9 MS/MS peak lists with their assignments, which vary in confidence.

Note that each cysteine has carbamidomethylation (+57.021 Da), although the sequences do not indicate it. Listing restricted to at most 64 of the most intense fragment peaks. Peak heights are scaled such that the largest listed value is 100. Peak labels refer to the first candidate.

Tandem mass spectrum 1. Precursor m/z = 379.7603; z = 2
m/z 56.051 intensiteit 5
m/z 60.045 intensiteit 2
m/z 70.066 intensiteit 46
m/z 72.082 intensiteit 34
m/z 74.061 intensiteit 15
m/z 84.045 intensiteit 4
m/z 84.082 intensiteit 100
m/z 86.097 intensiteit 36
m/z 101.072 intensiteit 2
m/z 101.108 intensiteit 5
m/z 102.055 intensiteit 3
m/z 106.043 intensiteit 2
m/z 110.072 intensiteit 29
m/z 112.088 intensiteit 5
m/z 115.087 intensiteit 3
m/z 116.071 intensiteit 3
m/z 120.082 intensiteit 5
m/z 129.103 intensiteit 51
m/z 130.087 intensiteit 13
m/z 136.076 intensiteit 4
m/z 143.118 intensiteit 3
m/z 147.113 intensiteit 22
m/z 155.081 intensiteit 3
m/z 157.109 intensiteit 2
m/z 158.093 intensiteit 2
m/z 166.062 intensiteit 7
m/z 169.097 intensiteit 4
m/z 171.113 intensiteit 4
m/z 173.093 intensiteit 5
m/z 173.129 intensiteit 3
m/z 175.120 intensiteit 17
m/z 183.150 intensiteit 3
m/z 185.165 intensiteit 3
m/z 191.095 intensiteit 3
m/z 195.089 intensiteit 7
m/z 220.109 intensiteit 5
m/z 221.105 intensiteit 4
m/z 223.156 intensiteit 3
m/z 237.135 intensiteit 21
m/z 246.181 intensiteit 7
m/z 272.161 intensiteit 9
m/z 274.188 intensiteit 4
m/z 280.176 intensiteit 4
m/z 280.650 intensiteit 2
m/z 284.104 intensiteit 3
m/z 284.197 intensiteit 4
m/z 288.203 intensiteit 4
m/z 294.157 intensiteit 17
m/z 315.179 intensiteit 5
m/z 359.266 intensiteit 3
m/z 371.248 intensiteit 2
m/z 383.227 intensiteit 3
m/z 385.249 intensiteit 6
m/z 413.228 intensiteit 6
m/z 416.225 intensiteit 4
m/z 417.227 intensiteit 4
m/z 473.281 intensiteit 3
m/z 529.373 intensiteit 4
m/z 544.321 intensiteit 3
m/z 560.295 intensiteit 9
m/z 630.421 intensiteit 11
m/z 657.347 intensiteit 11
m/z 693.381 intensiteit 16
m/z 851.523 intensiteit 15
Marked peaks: 147.113 y1; 246.181 y2; 359.266 y3; 529.373 y5; 630.421 y6; 129.103 y1-H2O; 130.087 y1-NH3; 383.227 b4-NH3; 101.108 a1; 371.248 prec-NH3^2; 272.161 int(TAV); 284.197 int(AVL); 385.249 int(TAVL); 72.082 imm(V); 74.061 imm(T); 84.082 imm(K-NH3); 86.097 imm(L/I)
Proposed sequence: KTAVLVK (0.75)

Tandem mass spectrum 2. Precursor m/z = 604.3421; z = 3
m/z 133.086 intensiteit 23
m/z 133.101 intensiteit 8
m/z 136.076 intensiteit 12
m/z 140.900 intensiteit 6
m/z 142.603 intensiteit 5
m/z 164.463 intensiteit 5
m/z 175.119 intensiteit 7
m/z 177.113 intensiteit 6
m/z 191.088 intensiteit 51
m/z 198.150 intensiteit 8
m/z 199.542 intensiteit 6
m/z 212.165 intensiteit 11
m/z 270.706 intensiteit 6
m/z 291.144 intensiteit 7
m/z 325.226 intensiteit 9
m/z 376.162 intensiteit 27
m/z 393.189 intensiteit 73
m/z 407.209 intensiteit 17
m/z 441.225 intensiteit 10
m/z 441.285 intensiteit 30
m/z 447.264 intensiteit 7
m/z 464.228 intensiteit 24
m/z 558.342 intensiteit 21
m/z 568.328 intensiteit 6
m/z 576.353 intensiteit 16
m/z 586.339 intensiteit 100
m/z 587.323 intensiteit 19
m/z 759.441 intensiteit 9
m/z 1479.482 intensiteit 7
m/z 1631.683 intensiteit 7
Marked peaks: no ion series assigned
Proposed sequence: not identified

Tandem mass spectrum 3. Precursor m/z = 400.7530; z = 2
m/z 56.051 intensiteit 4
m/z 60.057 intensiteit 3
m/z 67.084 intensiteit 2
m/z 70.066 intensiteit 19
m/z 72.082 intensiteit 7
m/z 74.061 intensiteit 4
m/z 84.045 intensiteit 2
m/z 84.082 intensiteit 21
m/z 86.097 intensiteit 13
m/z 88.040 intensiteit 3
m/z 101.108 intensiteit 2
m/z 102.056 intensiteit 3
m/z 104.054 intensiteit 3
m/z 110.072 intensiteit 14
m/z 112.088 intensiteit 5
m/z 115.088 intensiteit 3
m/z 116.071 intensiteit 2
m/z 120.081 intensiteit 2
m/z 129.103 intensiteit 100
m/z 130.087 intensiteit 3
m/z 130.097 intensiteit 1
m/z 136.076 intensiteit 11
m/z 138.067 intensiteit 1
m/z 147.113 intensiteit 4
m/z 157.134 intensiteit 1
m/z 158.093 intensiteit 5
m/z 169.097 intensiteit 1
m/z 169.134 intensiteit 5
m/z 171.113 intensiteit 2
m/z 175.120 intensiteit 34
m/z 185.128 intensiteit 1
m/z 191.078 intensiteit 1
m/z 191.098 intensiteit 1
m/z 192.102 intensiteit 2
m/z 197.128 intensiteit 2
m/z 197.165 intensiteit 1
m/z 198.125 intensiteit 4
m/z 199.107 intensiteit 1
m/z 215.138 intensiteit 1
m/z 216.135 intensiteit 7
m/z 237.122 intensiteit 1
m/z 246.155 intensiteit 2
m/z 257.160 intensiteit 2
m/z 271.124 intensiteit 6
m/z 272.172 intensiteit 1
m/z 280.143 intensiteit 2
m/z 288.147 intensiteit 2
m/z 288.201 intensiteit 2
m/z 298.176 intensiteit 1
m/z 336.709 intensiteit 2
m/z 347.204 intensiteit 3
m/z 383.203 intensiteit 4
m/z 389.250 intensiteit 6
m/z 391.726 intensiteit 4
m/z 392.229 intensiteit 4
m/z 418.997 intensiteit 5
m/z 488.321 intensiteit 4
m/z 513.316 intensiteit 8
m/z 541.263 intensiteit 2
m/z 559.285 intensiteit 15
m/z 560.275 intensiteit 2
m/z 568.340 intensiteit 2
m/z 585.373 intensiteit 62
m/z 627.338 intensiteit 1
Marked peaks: 175.120 y1; 288.201 y2; 389.250 y3; 488.321 y4; 585.373 y5; 216.135 b2; 158.093 y1-NH3; 198.125 b2-H2O; 199.107 b2-NH3; 298.176 int(PVT); 70.066 imm(P); 72.082 imm(V); 74.061 imm(T); 84.082 imm(K-NH3); 86.097 imm(L/I); 101.108 imm(K); 112.088 imm(R-NH3)
Proposed sequence: SKPVTIR (0.80)

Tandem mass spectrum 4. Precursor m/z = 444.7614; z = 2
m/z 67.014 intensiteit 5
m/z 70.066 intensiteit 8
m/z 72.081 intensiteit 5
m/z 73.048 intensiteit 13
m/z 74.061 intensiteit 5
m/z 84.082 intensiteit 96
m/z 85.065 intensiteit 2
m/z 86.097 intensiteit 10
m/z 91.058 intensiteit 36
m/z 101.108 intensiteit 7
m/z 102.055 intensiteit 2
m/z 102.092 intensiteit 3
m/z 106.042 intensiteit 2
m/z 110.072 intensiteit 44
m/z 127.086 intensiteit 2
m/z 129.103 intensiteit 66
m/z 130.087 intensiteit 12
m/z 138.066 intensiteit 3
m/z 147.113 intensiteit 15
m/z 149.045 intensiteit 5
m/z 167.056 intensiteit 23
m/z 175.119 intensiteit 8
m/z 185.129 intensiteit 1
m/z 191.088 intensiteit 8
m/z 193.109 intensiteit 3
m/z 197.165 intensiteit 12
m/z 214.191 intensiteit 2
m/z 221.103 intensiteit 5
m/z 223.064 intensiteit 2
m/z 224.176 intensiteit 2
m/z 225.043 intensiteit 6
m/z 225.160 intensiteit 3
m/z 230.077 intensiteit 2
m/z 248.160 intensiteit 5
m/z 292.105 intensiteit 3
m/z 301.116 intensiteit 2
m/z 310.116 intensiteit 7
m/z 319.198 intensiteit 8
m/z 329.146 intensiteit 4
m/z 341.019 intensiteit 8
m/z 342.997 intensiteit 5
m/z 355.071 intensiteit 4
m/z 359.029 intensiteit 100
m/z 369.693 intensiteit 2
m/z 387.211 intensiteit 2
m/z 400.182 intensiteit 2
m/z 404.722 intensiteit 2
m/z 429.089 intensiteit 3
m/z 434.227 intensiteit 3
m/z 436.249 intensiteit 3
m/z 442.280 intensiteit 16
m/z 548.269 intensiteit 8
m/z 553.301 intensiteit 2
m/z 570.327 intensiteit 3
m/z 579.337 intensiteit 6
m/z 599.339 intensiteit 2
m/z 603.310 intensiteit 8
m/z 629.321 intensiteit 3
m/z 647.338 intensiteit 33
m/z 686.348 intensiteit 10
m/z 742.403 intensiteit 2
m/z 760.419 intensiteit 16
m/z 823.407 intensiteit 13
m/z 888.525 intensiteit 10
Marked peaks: 147.113 y1; 760.419 y7; 629.321 b6; 742.403 b7; 129.103 y1-H2O; 130.087 y1-NH3; 101.108 a1; 436.249 prec-NH3^2; 84.082 imm(K-NH3); 86.097 imm(L/I); 102.055 imm(E)
Proposed sequence: KKGGEELK (0.30)

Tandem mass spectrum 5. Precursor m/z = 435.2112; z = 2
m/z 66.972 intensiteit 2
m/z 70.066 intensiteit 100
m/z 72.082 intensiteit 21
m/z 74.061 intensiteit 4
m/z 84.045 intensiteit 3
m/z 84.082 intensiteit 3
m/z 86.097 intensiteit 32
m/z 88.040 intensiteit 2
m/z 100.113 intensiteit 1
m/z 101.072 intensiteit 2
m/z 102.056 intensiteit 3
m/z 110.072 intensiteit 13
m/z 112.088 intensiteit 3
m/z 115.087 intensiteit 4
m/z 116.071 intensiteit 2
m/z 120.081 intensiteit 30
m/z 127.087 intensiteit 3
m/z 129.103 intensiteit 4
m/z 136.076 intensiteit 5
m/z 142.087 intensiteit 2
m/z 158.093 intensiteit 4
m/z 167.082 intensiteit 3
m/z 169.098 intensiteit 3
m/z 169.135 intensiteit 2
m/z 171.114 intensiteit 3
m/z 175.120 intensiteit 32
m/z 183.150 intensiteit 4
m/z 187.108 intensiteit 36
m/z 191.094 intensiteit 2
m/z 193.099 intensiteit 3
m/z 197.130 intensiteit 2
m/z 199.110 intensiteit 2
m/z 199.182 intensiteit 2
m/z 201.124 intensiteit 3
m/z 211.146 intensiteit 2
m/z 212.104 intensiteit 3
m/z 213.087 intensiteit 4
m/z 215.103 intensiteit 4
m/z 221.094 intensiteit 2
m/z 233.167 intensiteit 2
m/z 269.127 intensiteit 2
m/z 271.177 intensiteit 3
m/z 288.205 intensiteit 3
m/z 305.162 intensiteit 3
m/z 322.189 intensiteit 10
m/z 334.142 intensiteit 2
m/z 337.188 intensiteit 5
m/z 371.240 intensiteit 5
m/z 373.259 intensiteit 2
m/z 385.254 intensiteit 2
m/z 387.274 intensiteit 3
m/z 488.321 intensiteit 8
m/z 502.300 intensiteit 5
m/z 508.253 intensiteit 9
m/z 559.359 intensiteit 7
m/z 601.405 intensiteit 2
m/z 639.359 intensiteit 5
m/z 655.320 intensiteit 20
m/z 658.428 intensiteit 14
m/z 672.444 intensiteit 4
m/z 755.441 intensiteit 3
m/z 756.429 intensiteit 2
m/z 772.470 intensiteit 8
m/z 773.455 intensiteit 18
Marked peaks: 175.120 y1; 322.189 y2; 508.253 y4; 655.320 y5; 215.103 b2; 158.093 y1-NH3; 305.162 y2-NH3; 88.040 a1; 187.108 a2; 334.142 int(FGE); 72.082 imm(V); 84.045 imm(E-H2O); 102.056 imm(E); 112.088 imm(R-NH3); 120.081 imm(F)
Proposed sequence: DVFGEFR (0.35)

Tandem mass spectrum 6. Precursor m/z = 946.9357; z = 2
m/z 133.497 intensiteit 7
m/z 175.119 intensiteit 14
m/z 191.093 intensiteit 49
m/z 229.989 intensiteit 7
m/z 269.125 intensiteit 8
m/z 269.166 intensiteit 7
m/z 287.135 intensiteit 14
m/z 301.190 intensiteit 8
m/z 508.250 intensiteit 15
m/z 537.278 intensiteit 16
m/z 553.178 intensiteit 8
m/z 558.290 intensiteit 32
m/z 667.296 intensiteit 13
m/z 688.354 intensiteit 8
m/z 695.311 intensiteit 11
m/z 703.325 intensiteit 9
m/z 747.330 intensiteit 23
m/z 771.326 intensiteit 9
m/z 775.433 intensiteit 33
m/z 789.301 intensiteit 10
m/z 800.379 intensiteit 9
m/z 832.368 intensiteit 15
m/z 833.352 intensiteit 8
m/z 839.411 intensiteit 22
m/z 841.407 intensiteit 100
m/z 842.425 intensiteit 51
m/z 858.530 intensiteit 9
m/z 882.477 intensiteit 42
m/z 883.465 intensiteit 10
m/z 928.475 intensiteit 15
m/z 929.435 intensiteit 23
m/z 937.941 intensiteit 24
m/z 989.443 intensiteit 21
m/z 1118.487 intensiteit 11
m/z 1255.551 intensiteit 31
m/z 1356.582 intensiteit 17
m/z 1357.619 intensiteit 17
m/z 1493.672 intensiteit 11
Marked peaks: no ion series assigned
Proposed sequence: unidentified

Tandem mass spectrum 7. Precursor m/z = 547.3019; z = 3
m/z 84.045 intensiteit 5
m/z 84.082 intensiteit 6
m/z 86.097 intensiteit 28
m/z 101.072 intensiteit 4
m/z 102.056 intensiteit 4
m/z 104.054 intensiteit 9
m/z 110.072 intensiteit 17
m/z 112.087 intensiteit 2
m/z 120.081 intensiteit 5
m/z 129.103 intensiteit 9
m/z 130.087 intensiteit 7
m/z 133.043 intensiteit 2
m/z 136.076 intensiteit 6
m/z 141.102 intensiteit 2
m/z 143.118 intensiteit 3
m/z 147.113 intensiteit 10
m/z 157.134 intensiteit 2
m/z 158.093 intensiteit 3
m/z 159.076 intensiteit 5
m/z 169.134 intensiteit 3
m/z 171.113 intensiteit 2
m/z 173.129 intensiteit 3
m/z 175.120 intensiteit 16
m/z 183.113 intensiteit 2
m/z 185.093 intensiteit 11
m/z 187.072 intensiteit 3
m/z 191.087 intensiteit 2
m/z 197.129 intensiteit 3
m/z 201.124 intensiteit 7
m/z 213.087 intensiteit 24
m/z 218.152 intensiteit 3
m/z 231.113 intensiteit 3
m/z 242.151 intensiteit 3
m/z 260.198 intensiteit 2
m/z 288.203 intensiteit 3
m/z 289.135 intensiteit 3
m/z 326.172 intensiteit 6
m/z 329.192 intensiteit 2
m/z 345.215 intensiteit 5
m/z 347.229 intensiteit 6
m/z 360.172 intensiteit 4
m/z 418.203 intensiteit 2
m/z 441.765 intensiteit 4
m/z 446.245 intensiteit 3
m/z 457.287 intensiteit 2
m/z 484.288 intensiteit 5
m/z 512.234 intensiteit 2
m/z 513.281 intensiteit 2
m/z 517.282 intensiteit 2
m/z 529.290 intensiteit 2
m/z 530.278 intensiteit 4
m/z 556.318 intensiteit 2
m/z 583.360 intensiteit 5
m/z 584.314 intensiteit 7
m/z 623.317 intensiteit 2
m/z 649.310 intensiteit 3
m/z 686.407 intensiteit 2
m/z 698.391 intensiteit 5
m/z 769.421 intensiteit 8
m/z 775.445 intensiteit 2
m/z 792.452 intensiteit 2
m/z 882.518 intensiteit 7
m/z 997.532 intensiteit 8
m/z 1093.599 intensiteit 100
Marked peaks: no ion series assigned
Proposed sequence: no confident match

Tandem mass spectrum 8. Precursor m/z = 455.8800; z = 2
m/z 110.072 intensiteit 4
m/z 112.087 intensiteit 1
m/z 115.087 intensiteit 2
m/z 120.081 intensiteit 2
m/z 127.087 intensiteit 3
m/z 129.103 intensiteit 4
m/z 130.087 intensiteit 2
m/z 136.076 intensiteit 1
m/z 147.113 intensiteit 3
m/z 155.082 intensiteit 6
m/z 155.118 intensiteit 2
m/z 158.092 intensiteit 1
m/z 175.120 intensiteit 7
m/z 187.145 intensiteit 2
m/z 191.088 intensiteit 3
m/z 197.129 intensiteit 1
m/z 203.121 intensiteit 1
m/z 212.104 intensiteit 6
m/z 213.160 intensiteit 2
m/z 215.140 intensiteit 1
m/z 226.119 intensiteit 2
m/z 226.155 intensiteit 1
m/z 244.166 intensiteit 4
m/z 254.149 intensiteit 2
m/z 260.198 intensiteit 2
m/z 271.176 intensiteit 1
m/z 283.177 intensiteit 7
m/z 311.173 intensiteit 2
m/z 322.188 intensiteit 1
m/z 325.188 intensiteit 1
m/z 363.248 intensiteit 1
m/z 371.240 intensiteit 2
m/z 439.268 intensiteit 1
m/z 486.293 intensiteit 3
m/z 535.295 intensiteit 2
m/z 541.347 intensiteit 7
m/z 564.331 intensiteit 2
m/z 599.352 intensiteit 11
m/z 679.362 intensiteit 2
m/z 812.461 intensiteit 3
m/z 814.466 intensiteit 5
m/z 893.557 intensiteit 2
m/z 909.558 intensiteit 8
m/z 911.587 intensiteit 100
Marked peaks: no ion series assigned
Proposed sequence: not identified

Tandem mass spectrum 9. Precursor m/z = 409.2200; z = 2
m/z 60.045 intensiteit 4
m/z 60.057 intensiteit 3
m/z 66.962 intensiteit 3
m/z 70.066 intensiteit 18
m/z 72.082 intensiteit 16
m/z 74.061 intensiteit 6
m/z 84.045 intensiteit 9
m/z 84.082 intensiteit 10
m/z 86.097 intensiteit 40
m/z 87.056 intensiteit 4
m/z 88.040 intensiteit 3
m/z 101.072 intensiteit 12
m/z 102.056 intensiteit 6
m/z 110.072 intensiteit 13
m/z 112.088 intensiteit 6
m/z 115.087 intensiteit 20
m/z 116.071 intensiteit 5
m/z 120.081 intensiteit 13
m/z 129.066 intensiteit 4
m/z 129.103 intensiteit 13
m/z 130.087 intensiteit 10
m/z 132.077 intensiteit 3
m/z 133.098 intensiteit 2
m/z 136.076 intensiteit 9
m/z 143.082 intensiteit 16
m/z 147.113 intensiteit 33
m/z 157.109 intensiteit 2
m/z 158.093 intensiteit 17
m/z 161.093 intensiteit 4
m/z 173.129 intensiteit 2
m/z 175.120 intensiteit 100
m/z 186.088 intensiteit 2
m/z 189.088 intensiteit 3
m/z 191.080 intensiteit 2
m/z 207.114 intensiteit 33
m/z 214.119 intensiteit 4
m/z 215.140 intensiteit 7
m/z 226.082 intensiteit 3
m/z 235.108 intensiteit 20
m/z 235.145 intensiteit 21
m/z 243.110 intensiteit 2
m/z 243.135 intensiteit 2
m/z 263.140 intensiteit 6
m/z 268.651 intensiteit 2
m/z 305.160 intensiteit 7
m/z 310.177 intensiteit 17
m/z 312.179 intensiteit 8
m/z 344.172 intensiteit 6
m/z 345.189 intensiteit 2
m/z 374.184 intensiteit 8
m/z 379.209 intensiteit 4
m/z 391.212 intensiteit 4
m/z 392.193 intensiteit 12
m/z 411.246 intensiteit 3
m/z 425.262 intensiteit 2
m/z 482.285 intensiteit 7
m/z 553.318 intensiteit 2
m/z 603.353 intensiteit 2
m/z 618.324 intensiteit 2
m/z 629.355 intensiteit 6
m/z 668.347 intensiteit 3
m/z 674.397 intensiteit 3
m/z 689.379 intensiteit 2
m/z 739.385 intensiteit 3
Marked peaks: 175.120 y1; 312.179 y2; 411.246 y3; 482.285 y4; 629.355 y5; 189.088 b2; 157.109 y1-H2O; 158.093 y1-NH3; 74.061 a1; 161.093 a2; 60.045 imm(S); 72.082 imm(V); 110.072 imm(H); 112.088 imm(R-NH3); 120.081 imm(F)
Proposed sequence: TSFAVHR (0.85)
Cleavages seen: 5 of 6
Stretches of unproven order: T1-S2

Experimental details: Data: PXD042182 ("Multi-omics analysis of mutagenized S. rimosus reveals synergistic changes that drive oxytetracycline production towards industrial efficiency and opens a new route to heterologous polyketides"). Taxon: Streptomyces rimosus subsp. rimosus. Protease: trypsin. Note that the instrument was Q Exactive HF. Fragment m/z values are singly charged equivalents where a charge could be assigned, and as recorded otherwise.